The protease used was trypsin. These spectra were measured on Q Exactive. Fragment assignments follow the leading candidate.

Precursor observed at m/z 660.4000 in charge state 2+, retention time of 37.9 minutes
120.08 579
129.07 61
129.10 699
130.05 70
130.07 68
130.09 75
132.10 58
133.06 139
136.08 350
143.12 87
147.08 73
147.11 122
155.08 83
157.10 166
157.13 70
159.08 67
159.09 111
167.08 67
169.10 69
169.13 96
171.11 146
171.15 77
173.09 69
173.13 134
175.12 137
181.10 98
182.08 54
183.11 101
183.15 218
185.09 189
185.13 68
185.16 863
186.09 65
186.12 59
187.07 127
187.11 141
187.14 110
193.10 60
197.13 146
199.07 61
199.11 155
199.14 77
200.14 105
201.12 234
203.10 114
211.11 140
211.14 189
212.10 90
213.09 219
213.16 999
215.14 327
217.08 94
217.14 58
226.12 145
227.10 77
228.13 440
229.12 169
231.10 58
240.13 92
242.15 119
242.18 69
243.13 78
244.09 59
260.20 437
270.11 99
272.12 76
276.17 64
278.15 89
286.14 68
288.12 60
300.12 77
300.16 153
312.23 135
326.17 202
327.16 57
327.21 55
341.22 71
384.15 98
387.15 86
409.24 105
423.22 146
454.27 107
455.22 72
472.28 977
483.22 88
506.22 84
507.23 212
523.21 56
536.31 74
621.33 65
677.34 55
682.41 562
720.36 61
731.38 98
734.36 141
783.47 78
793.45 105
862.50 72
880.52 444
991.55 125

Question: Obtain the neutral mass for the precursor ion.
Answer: The expression (m/z − 1.00728) × 2 evaluates to 1318.785 Da.

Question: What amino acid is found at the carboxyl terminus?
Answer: Residue: lysine (K).

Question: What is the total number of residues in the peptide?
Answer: The peptide has 12 residues.

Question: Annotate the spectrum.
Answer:
147.11,y_1
260.20,y_2
472.28,y_4
682.41,y_6
783.47,y_7
880.52,y_8
213.16,b_2
312.23,b_3
129.10,y_1-H2O
130.09,y_1-NH3
242.18,y_2-H2O
454.27,y_4-H2O
862.50,y_8-H2O
991.55,y_9-NH3
185.16,a_2
326.17,internal LPD
409.24,internal PTPL
423.22,internal PLPD
536.31,internal PLPDL
621.33,internal PTPLPD

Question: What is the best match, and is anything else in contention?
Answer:
* IVVQPTPLPDLK [secure, 99%]